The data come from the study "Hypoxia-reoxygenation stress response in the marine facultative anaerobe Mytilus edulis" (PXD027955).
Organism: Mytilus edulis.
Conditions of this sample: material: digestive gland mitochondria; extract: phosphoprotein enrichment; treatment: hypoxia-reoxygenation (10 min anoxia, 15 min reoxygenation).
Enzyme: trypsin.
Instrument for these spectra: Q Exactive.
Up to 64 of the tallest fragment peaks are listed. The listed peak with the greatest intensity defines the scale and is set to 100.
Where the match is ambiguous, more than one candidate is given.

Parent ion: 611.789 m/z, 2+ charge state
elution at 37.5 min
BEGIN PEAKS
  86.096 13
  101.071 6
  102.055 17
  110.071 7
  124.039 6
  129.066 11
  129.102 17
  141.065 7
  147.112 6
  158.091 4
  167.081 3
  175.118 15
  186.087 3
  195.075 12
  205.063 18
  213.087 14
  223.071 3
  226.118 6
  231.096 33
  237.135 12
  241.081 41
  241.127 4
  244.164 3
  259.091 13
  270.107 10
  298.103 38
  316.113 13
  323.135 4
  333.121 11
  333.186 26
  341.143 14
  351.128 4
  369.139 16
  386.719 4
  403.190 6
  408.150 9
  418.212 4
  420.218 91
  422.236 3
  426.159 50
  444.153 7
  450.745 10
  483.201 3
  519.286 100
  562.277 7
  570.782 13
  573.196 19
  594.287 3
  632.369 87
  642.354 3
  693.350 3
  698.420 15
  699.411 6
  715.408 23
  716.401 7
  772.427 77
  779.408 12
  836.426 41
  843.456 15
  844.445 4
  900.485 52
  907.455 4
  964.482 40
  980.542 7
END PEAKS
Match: EEGAGM[+15.9949]IVSGTR (0.99)
Intensity explained: 78%
Protein: UspA domain-containing protein (MEDL_9929, A0A8S3QIJ9)
Species: Mytilus edulis
Observed mass: 1221.563 Da
Order not shown by the fragments: G10-T11
Explained peaks: {"imm. L/I": 86.096, "int. GA-CO": 101.071, "a1": 102.055, "int. GA": 129.066, "y1-NH3": 158.091, "y1": 175.118, "int. GAG": 186.087, "int. GM[+15.9949]": 205.063, "a2": 231.096, "b2-H2O": 241.081, "b2": 259.091, "b3-H2O": 298.103, "b3": 316.113, "int. GAGM[+15.9949]": 333.121, "y3": 333.186, "b4-H2O": 369.139, "y4-NH3": 403.190, "y4": 420.218, "b5-H2O": 426.159, "y5": 519.286, "b6-H2O": 573.196, "y6": 632.369, "y7-CH4SO": 715.408, "y8-CH4SO": 772.427, "y7": 779.408, "y8": 836.426, "y10-CH4SO": 900.485, "y9": 907.455, "y10": 964.482}